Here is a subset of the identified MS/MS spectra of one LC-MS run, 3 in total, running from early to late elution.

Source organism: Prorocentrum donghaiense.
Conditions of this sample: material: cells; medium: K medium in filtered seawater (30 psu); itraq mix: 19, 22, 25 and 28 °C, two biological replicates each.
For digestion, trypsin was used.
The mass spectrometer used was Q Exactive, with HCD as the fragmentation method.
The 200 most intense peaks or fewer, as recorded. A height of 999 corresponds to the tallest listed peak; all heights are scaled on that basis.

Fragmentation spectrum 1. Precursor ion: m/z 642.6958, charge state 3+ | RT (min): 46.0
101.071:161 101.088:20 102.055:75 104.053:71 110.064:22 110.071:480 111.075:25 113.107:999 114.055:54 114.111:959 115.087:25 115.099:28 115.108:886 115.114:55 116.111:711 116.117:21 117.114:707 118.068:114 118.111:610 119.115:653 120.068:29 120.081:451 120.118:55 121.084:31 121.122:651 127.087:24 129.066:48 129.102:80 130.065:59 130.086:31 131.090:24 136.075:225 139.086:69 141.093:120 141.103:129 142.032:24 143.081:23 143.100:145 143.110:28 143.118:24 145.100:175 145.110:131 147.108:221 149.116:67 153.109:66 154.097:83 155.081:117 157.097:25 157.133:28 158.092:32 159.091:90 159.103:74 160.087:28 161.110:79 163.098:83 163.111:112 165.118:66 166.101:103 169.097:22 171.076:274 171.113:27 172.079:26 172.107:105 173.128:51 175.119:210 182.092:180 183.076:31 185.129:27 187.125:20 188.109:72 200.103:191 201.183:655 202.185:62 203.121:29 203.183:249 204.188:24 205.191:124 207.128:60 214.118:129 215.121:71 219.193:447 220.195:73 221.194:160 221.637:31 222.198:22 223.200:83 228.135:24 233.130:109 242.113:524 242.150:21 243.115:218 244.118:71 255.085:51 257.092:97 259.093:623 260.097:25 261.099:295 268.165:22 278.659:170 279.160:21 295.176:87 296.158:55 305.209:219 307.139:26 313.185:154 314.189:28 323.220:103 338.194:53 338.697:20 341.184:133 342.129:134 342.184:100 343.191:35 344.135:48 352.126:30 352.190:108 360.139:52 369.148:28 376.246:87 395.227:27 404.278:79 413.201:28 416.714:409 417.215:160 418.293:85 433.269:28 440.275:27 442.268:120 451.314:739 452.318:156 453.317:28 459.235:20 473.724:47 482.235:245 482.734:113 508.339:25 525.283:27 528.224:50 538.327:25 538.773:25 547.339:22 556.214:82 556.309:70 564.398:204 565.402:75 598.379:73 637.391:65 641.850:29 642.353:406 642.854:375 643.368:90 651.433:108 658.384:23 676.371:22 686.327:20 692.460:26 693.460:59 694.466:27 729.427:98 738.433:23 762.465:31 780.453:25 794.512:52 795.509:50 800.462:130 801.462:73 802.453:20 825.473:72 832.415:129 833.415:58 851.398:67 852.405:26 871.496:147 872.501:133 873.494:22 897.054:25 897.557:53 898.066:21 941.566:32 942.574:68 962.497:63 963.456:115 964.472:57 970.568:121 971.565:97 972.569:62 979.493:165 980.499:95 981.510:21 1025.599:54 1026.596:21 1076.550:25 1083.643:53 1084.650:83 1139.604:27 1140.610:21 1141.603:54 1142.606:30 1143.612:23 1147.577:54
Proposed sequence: (itraq8)-HNFEMLAQSLK(itraq8) (99%)
Molecular formula: C72[13C]14H140N22[15N]2O23S
Explained intensity: 44%
Assignments:
113.107: tag reporter
114.111: tag reporter
115.108: tag reporter
451.314: y1
116.111: tag reporter
117.114: tag reporter
119.115: tag reporter
121.122: tag reporter
118.111: tag reporter
110.071: immonium H
416.714: b4^2+
482.235: b5^2+
305.209: tag ion
564.398: y2
278.659: b2^2+
101.071: immonium Q
417.215: b4^2+ 13C
452.318: y1 13C
313.185: int(LAQ)
832.415: b4
442.268: b1
963.456: b5
482.734: b5^2+ 13C
352.190: b3^2+
651.433: y3
102.055: immonium E
565.402: y2 13C
104.053: immonium M
556.309: b2
833.415: b4 13C
120.118: tag reporter
115.114: tag reporter
1147.577: b7
473.724: b5-NH3^2+
343.191: b3-H2O^2+
762.465: y4-NH3
221.637: b1^2+
314.189: int(LAQ) 13C
538.773: b6^2+
1076.550: b6
111.075: immonium H 13C
279.160: b2^2+ 13C
116.117: tag reporter

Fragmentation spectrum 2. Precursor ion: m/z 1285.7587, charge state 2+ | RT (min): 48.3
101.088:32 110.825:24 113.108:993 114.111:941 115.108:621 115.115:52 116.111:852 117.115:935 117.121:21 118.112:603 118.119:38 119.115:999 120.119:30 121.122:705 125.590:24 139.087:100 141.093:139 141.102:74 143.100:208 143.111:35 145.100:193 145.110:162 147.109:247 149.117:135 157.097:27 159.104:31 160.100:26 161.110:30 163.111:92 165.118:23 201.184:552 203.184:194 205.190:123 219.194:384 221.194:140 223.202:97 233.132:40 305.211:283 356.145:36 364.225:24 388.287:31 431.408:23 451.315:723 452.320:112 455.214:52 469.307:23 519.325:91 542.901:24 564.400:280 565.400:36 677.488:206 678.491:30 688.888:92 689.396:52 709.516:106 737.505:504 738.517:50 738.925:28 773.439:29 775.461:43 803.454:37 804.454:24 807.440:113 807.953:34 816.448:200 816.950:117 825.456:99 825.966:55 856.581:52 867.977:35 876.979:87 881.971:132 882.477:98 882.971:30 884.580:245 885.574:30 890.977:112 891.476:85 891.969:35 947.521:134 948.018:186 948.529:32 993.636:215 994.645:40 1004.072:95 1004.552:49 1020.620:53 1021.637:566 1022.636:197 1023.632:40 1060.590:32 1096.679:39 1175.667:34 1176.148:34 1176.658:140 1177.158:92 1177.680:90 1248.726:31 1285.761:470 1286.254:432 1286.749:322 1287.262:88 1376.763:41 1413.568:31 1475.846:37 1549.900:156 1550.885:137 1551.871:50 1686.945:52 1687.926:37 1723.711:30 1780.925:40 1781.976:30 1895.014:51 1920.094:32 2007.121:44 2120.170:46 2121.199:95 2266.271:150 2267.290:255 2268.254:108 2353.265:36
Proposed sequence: (itraq8)-K(itraq8)FHPEEVSSMILLK(itraq8) (99%)
Molecular formula: C97[13C]21H196N27[15N]3O30S
Explained intensity: 70%
Assignments:
119.115: tag reporter
113.108: tag reporter
114.111: tag reporter
117.115: tag reporter
116.111: tag reporter
451.315: y1
121.122: tag reporter
115.108: tag reporter
118.112: tag reporter
1021.637: b3
737.505: b1
1285.761: prec^2+
1286.254: prec^2+ 13C
1286.749: prec^2+ 13C2
305.211: tag ion
564.400: y2
884.580: b2
993.636: a3
677.488: y3
816.448: b9-H2O^2+
1022.636: b3 13C
948.018: b11^2+ 13C
1549.900: y11
947.521: b11^2+
881.971: b10-H2O^2+
816.950: b9-H2O^2+ 13C
890.977: b10^2+
452.320: y1 13C
709.516: a1
825.456: b9^2+
882.477: b10-H2O^2+ 13C
1004.072: b12^2+
891.476: b10^2+ 13C
455.214: int(PEEV)
1686.945: y12
115.115: tag reporter
856.581: a2
2120.170: b13
2007.121: b12
1376.763: b6
1780.925: b10
994.645: a3 13C
1023.632: b3 13C2
118.119: tag reporter
1475.846: b7
565.400: y2 13C
356.145: int(PEE)
1060.590: b13^2+
678.491: y3 13C
120.119: tag reporter
882.971: b10-H2O^2+ 13C2
773.439: b8-NH3^2+
117.121: tag reporter

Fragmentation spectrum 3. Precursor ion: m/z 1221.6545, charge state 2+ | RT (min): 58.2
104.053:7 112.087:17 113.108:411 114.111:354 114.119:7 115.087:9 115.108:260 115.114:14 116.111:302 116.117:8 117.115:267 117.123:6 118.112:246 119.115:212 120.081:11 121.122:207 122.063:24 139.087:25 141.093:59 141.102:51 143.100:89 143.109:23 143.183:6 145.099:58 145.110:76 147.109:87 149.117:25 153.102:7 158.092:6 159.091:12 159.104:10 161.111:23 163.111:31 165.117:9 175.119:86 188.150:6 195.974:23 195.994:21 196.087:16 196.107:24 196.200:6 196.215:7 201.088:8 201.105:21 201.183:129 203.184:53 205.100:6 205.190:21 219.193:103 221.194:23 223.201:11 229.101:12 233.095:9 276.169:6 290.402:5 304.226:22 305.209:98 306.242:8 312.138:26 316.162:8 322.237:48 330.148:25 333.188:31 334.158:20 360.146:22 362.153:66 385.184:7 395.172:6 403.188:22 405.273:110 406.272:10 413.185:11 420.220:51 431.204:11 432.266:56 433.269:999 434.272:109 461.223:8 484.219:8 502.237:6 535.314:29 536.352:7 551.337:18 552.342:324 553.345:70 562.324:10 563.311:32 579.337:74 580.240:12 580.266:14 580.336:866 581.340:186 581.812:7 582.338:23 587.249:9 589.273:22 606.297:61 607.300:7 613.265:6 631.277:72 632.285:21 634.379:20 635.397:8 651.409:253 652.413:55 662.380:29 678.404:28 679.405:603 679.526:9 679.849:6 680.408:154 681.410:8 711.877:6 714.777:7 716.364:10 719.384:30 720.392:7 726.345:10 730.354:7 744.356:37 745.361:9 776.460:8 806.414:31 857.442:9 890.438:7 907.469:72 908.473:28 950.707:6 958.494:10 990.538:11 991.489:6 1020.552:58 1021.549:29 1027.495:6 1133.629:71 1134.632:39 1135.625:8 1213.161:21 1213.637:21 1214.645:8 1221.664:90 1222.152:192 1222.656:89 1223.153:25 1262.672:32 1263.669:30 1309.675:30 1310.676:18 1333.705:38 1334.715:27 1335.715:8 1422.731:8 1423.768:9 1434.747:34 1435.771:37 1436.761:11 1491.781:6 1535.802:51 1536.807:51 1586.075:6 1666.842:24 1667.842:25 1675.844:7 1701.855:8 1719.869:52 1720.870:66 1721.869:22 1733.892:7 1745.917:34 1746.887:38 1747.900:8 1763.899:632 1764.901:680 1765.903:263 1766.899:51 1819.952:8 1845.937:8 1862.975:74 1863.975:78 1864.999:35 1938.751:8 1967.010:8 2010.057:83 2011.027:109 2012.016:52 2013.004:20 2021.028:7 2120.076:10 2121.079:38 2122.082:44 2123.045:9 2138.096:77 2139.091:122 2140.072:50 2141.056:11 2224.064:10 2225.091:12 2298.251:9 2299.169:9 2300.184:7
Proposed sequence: (itraq8)-QFVPMTTAEIITSLWSGTR (99%)
Molecular formula: C103[13C]7H176N27[15N]O32S
Explained intensity: 74%
Assignments:
433.269: b1
580.336: b2
1764.901: y16 13C
1763.899: y16
679.405: b3
113.108: tag reporter
114.111: tag reporter
552.342: a2
116.111: tag reporter
117.115: tag reporter
1765.903: y16 13C2
115.108: tag reporter
651.409: a3
118.112: tag reporter
119.115: tag reporter
121.122: tag reporter
581.340: b2 13C
680.408: b3 13C
405.273: a1
434.272: b1 13C
175.119: y1
2010.057: y18
1863.975: y17 13C
1862.975: y17
907.469: y8
631.277: int(PMTTAE)
1133.629: y10
553.345: a2 13C
606.297: y5
1020.552: y9
652.413: a3 13C
420.220: y4
1766.899: y16 13C3
1536.807: y14 13C
1535.802: y14
1134.632: y10 13C
1333.705: y12
1746.887: y16-NH3
1434.747: y13
1262.672: y11
563.311: b2-NH3
806.414: y7
333.188: y3
1309.675: b9
1263.669: y11 13C
719.384: y6
662.380: b3-NH3
1021.549: y9 13C
908.473: y8 13C
1334.715: y12 13C
312.138: int(PMT-H2O)
1667.842: y15 13C
330.148: int(PMT)
1666.842: y15
403.188: y4-NH3
589.273: y5-NH3
201.105: int(PM-CO)
632.285: int(PMTTAE) 13C
1310.676: b9 13C
112.087: immonium R-NH3
115.114: tag reporter
159.091: immonium W
229.101: int(PM)
990.538: b6-H2O
562.324: b2-H2O
233.095: int(MT)
681.410: b3 13C2
1335.715: y12 13C2
116.117: tag reporter
1845.937: y17-NH3
1135.625: y10 13C2
776.460: b4
1747.900: y16-NH3 13C
316.162: y3-NH3
201.088: int(AE)
607.300: y5 13C
720.392: y6 13C
114.119: tag reporter
104.053: immonium M
890.438: y8-NH3
158.092: y1-NH3
276.169: y2
205.100: int(MT-CO)